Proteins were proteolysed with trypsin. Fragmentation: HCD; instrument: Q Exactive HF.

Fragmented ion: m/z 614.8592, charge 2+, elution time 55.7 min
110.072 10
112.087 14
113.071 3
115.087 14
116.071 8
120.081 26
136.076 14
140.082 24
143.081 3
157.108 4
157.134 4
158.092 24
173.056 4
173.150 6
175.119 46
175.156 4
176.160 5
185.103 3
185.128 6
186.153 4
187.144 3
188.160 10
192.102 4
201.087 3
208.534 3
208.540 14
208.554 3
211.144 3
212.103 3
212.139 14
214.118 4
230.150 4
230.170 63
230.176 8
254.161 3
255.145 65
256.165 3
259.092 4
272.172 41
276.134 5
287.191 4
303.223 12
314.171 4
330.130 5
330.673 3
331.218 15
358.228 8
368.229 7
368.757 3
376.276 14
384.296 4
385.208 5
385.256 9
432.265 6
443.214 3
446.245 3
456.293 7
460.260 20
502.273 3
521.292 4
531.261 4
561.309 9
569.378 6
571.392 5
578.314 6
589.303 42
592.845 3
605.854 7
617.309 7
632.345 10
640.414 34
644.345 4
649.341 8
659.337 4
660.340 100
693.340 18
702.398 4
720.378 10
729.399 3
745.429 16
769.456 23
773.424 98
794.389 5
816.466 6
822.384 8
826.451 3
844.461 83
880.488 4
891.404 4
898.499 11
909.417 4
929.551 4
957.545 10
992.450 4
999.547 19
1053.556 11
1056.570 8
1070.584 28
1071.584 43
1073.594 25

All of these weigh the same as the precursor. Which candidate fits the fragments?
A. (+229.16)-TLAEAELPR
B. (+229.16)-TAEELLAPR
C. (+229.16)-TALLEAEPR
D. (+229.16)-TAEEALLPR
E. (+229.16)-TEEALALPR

E, peptide (+229.16)-TEEALALPR. b and y ions matched: 7 for A, 9 for B, 5 for C, 9 for D and 15 for E.

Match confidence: firm
Peak assignments: immonium R-NH3 at 112.087 | y1-H2O at 157.108 | int. AL-CO at 157.134 | y1-NH3 at 158.092 | y1 at 175.119 | int. AL at 185.128 | int. EA at 201.087 | int. LP at 211.144 | tag ion at 230.170 | y2-H2O at 254.161 | y2-NH3 at 255.145 | int. ALA at 256.165 | int. EE at 259.092 | y2 at 272.172 | a1 at 303.223 | int. EAL at 314.171 | int. EEA at 330.130 | b1 at 331.218 | y3-NH3 at 368.229 | int. EALA at 385.208 | y3 at 385.256 | a2 at 432.265 | int. EEAL at 443.214 | y4 at 456.293 | b2 at 460.260 | a3 at 561.309 | y5 at 569.378 | b3 at 589.303 | parent-H2O++ at 605.854 | a4 at 632.345 | y6 at 640.414 | b4 at 660.340 | a5 at 745.429 | y7 at 769.456 | b5 at 773.424 | a6 at 816.466 | b6-H2O at 826.451 | b6 at 844.461 | y8-H2O at 880.488 | y8 at 898.499 | a7 at 929.551 | b7 at 957.545